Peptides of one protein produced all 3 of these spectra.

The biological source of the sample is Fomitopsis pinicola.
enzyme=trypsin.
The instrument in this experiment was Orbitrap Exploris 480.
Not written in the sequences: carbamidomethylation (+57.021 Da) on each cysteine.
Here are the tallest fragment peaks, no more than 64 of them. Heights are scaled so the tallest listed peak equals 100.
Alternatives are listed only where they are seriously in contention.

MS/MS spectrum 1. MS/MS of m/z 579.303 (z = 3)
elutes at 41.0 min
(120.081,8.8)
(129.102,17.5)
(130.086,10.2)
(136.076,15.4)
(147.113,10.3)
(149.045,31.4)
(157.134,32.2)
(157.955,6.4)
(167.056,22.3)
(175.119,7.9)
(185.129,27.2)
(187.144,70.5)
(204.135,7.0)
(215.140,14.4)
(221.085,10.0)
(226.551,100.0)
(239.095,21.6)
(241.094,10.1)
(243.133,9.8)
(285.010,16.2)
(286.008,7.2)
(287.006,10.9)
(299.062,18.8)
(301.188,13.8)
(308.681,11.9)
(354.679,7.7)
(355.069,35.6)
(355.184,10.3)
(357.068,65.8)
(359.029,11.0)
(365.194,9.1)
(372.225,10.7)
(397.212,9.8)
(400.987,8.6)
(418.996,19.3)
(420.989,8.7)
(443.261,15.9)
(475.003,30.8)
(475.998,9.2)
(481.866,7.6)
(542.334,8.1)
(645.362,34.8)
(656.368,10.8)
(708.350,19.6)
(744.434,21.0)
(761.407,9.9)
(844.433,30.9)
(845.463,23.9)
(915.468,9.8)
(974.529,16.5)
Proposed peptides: {"INHPVM[+15.9949]LAGMNVAAGPK": 0.99}
Matched peaks: 844.433 y9+, 708.350 b6+, 129.102 y1-H2O+, 443.261 y5+, 301.188 y3+, 656.368 y7+, 372.225 y4+, 147.113 y1+, 130.086 y1-NH3+, 915.468 y10+, 365.194 b3+, 542.334 y6+, 354.679 b6++

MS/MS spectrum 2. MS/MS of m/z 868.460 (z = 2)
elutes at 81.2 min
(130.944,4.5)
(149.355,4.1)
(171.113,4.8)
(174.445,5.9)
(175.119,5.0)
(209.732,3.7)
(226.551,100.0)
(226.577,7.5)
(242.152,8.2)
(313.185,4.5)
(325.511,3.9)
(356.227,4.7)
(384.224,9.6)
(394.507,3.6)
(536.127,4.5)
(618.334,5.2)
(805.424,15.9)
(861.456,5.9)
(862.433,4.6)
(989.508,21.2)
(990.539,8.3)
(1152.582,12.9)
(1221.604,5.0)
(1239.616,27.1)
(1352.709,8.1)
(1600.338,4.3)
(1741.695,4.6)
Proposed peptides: {"GLAAALSYGASGVWVGTR": 0.99}
Matched peaks: 1239.616 y12+, 989.508 y10+, 1152.582 y11+, 384.224 b5+, 242.152 b3+, 1352.709 y13+, 861.456 y8+, 618.334 y5+, 1221.604 y12-H2O+, 175.119 y1+, 171.113 b2+, 356.227 a5+, 313.185 b4+

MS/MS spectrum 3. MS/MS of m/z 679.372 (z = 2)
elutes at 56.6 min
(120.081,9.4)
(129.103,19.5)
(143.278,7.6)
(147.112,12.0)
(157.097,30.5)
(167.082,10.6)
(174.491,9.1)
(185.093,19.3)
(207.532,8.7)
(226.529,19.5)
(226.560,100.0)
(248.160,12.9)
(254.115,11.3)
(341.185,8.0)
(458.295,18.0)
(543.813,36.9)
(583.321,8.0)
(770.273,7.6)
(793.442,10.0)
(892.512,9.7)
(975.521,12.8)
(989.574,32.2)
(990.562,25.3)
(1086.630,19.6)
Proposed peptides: {"PSSPPVFSTPLTK": 0.99}
Matched peaks: 543.813 y10++, 989.574 y9+, 157.097 a2+, 1086.630 y10+, 129.103 y1-H2O+, 185.093 b2+, 458.295 y4+, 248.160 y2+, 147.112 y1+, 254.115 b3-H2O+, 167.082 b2-H2O+, 793.442 y7+, 892.512 y8+, 120.081 immonium F

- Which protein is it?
  Uncharacterized protein (FOMPIDRAFT_1021091, S8ESN2, Fomitopsis schrenkii).

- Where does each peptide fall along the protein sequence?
  PSSPPVFSTPLTK (2-14), INHPVMLAGMNVAAGPK (18-34), GLAAALSYGASGVWVGTR (211-228).

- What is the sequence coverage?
  13%, that is 48 of 358 residues.